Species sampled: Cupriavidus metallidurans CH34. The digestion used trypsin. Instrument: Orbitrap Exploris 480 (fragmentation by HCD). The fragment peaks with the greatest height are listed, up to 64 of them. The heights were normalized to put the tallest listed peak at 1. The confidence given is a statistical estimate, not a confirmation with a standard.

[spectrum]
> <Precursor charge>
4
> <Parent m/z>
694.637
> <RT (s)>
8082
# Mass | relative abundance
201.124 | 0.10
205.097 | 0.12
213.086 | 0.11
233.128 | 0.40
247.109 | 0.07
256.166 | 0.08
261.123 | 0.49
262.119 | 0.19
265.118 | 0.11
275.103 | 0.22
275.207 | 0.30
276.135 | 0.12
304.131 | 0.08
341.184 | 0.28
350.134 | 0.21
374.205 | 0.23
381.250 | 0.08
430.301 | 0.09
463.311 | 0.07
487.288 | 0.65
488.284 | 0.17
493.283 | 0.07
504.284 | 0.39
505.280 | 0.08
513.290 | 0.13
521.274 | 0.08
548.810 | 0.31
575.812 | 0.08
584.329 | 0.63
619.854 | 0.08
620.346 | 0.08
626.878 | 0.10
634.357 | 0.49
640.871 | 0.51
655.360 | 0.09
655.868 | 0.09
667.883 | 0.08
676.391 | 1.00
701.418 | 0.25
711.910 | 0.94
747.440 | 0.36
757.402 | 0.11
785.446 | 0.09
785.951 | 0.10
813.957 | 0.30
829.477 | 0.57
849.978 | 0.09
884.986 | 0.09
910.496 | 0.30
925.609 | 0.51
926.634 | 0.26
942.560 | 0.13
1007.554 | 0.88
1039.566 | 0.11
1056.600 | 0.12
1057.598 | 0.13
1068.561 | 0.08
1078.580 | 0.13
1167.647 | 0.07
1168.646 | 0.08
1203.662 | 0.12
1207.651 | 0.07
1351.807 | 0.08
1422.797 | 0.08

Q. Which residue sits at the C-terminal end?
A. Lysine (K).

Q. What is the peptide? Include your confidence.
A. KLILSGFHEAALAAFGAAPYIFPDKK (prob. 99%)

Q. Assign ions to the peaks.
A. [(676.391, "b13^2"), (711.910, "b14^2"), (1007.554, "y8"), (487.288, "y4"), (584.329, "b11^2"), (640.871, "b12^2"), (261.123, "int(PY)"), (634.357, "y5"), (233.128, "int(PY-CO)"), (504.284, "y8^2"), (747.440, "y6"), (548.810, "b10^2"), (275.207, "y2"), (813.957, "b16^2"), (910.496, "y7"), (341.184, "int(PDK)"), (374.205, "int(PYI)"), (513.290, "b9^2"), (1078.580, "y9"), (205.097, "int(GF)"), (276.135, "int(AFG)"), (213.086, "int(PD)"), (201.124, "int(LS)"), (785.951, "b15^2 M+1"), (884.986, "b18^2"), (785.446, "b15^2"), (521.274, "int(PYIF)"), (575.812, "b11-NH3^2"), (1168.646, "b11 M+1"), (667.883, "b13-NH3^2"), (256.166, "int(AAL)"), (1422.797, "b14"), (1167.647, "b11")]
Likely co-fragmented peptide: AIFNLGAGVDGILK (2+, m/z 694.40): y4 430.301, y7 701.418, y9 829.477, y10 942.560, y11 1056.600